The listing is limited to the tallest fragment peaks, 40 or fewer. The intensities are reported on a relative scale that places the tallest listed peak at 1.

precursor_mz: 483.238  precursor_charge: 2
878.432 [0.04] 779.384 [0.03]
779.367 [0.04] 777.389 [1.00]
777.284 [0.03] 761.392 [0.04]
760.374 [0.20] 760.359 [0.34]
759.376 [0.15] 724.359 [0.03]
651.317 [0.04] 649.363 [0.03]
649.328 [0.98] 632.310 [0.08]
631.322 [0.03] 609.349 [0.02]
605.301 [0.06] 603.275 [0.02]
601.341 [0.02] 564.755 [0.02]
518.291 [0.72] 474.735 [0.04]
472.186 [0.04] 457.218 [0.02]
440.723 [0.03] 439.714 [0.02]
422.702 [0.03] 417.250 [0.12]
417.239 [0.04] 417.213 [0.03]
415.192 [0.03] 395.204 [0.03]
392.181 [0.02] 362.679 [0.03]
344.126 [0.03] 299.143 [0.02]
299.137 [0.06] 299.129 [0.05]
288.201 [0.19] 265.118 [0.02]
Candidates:
  STQMTELR	secure
Mods: none
Cleavages seen: 6 of 7
Protein's organism: Caulobacter vibrioides
Order taken from the database: L7-R8
Ions assigned: 288.20 -> y2, 417.25 -> y3, 518.29 -> y4, 649.33 -> y5, 777.39 -> y6, 878.43 -> y7, 631.32 -> y5-H2O, 632.31 -> y5-NH3, 759.38 -> y6-H2O, 760.36 -> y6-NH3, 299.14 -> b3-H2O

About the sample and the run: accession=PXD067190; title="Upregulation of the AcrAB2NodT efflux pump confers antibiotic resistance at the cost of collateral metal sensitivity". Biological source: Caulobacter vibrioides. The study asks what physiological cost comes from constitutive upregulation of the AcrAB2NodT efflux pump in a Caulobacter vibrioides tipR deletion mutant, which is sensitive to copper and other transition metals. Whole-cell proteomes of exponential-phase cultures, treated with copper for one hour, were analysed by LC-MS/MS. Sample conditions: material: whole cells (total protein fraction). Proteolysis: trypsin. Tandem mass spectra were obtained on timsTOF Pro.